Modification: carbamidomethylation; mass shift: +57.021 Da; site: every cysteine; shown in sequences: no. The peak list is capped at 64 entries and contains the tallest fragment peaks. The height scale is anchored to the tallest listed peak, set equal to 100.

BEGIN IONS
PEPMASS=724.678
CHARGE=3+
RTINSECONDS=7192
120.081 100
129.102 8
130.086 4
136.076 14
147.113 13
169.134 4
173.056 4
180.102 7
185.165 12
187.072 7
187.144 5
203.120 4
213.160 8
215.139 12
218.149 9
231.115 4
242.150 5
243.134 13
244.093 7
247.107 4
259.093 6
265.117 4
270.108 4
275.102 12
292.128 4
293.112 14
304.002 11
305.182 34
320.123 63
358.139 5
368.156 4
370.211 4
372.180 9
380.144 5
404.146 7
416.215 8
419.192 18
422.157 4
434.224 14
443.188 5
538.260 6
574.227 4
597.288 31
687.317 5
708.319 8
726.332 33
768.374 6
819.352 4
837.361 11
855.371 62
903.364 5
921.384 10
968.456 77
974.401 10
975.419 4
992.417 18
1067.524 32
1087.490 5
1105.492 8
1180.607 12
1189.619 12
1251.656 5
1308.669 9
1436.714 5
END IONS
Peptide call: N[Deamidated]GFVMGEGAGALVLEEYESAK
Posterior probability: 0.99
PTMs: deamidation on N1
Calculated monoisotopic mass: 2171.0093 Da
Explained intensity: 88%
Protein match: 3-oxoacyl-[acyl-carrier-protein] synthase 2 (fabF, A0AAI8MLC1)
Position in protein: 230-250
Species: Helicobacter cinaedi
Observed mass: 2171.012 Da
Peaks accounted for:
immonium F	120.081
y1-H2O+	129.102
y1-NH3+	130.086
immonium Y	136.076
y1+	147.113
b2+	173.056
int(LV-CO)	185.165
int(GE)	187.072
int(VM-CO)	203.120
int(LV)	213.160
int(LE-CO)	215.139
y2+	218.149
int(VM)	231.115
int(GAL)	242.150
int(LE)	243.134
int(GEG)	244.093
int(EE)	259.093
int(EY-CO)	265.117
int(EY-H2O)	275.102
a3+	292.128
int(EY)	293.112
y3+	305.182
b3+	320.123
int(YES)	380.144
int(EEY-H2O)	404.146
y4-H2O+	416.215
b4+	419.192
int(EEY)	422.157
y4+	434.224
y5+	597.288
y6-H2O+	708.319
y6+	726.332
y7-H2O+	837.361
y7+	855.371
b10-H2O+	903.364
b10+	921.384
y8+	968.456
b11-H2O+	974.401
b11+	992.417
y9+	1067.524
b12-H2O+	1087.490
b12+	1105.492
y10+	1180.607
y11+	1251.656
y12+	1308.669
y14+	1436.714

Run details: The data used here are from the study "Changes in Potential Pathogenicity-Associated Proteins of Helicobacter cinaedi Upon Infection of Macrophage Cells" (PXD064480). Source species: Helicobacter cinaedi CCUG 18818 = ATCC BAA-847. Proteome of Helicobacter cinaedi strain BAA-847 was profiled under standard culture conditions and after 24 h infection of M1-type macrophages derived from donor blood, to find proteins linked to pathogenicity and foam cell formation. The sample: strain: ATCC BAA-847. Cleaved with trypsin. Instrument: Q Exactive HF.